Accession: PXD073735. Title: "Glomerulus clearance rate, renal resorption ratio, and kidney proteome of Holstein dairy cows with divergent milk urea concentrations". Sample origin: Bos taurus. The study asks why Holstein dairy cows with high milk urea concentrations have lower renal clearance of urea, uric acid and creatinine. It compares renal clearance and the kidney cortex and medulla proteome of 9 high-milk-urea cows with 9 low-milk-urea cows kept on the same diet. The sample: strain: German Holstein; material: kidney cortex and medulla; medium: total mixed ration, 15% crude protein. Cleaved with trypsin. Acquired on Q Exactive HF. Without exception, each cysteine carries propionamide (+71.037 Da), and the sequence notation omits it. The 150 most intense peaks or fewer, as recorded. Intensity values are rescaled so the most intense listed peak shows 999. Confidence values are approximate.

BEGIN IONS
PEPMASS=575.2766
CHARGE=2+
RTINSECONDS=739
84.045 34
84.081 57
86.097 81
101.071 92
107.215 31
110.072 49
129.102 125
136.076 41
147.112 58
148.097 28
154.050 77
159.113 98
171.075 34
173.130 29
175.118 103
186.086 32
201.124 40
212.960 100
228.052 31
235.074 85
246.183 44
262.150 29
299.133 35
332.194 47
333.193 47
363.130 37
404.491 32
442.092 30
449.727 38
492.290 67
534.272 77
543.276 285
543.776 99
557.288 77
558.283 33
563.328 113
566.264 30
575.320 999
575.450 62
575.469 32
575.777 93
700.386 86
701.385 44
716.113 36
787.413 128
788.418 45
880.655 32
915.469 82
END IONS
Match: SM(ox)QSHAAVFR, 0.99
Calculated monoisotopic mass: 1148.5397 Da | Share of listed intensity explained: 37% | Bonds covered: 6 of 9 | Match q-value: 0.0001 | Organism: Bos taurus | Residues the ladder does not order: S1-M2, A7-F9
What each peak is: 84.045 = imm(Q-NH3), 101.071 = imm(Q), 110.072 = imm(H), 171.075 = b2-CH4SO, 175.118 = y1, 235.074 = b2, 299.133 = b3-CH4SO, 363.130 = b3, 449.727 = y8-NH3^2+, 492.290 = y4, 543.276 = precursor-CH4SO^2+, 543.776 = precursor-CH4SO^2+ iso1, 563.328 = y5, 566.264 = precursor-H2O^2+, 700.386 = y6, 701.385 = y6 iso1, 787.413 = y7, 788.418 = y7 iso1, 915.469 = y8